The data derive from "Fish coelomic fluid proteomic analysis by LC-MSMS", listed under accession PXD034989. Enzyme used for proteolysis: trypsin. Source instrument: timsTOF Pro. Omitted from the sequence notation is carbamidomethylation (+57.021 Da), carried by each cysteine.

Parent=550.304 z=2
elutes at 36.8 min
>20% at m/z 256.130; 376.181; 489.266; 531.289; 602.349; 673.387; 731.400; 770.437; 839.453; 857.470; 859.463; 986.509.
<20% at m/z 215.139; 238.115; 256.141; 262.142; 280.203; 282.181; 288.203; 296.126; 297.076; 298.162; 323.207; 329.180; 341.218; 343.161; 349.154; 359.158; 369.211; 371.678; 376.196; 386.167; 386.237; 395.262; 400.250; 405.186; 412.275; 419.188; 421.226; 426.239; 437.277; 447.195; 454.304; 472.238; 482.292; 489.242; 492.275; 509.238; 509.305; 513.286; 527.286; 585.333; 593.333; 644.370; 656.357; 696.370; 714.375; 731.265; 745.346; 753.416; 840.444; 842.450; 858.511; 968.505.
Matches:
* LESPAIINDK (0.80)
* LESPALINDK (0.20)
Neutral mass: 1098.593 Da
Assignments (top candidate): 215.14 a2, 256.13 int. SPA, 262.14 y2, 282.18 int. PAI, 341.22 int. IIN, 343.16 int. IND, 359.16 y3-NH3, 369.21 int. SPAI, 376.18 y3, 395.26 int. PAII, 472.24 y4-NH3, 489.27 y4, 509.31 int. PAIIN, 593.33 b6-H2O, 602.35 y5, 656.36 y6-NH3, 673.39 y6, 753.42 y7-NH3, 770.44 y7, 839.45 y8-H2O, 840.44 y8-NH3, 857.47 y8, 968.51 y9-H2O, 986.51 y9